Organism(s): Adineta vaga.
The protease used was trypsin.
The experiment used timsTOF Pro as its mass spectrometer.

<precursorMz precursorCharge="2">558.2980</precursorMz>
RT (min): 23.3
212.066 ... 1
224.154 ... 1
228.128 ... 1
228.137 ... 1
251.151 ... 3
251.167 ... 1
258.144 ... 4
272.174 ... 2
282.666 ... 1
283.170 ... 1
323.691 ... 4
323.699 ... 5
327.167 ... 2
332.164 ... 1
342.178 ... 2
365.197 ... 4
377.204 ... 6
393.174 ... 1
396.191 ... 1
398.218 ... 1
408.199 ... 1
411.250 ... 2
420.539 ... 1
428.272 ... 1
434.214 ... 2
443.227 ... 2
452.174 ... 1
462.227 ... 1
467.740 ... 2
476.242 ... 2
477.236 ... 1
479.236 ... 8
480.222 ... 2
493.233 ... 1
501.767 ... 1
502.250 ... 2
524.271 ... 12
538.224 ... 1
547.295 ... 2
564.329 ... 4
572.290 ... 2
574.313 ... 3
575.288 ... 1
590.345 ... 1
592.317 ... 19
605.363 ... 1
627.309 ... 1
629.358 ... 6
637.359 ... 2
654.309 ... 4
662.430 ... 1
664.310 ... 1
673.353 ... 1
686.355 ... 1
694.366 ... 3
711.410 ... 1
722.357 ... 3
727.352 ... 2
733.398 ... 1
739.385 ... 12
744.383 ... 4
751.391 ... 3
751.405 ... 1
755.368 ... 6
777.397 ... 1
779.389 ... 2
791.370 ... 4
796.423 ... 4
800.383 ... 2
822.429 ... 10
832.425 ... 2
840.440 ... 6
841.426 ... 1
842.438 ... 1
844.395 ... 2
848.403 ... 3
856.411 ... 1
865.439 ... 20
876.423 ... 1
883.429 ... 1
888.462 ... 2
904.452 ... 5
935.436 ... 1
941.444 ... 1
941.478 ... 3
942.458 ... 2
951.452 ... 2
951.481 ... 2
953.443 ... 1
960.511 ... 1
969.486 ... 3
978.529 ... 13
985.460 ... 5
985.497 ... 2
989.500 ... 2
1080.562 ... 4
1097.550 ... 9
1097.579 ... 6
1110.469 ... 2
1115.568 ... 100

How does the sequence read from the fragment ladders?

The neutral mass is 1114.581 Da for the 2+ precursor at m/z 558.2980.

y series (read from the C-terminus; start 19.018, water plus a proton):
y? 377.204: +358.186 = an open gap
y? 524.271: +147.067 = F
y? 637.359: +113.088 = L/I
y? 751.405: +114.046 = N
y? 865.439: +114.034 = N
y? 978.529: +113.090 = L/I
The whole peptide (MH+) lies 137.06 above the last y ion, matching H

Reading the b ions from the N-terminus, with a proton (1.007) as the start:
b2 251.151: +250.144 = a gap consistent with H + L/I
b3 365.197: +114.046 = N
b4 479.236: +114.039 = N
b5 592.317: +113.081 = L/I
b6 739.385: +147.068 = F
b7 840.440: +101.055 = T
b8 969.486: +129.046 = E
From the end of the b ladder to the whole peptide (MH+, less water): 128.09 = K

Peptide match HLNNIFTEK; calc. mass 1114.577 Da. The steps do not tell L from I, so the letters chosen there are not shown by the ladders.

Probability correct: 99%
Assignments:
y7: 865.439
b5: 592.317
y8: 978.529
y4: 524.271
b6: 739.385
b7-18: 822.429
b4: 479.236
b7: 840.440
y3: 377.204
y2-18: 258.144
a5: 564.329
b3: 365.197
b8: 969.486
b5-18: 574.313
b2: 251.151
b6-17: 722.357
y7-17: 848.403
b8-18: 951.481
y5: 637.359
internal LNN: 342.178
b8-18^2: 476.242
y6: 751.405
b5-17: 575.288
y6-18: 733.398
y8-18: 960.511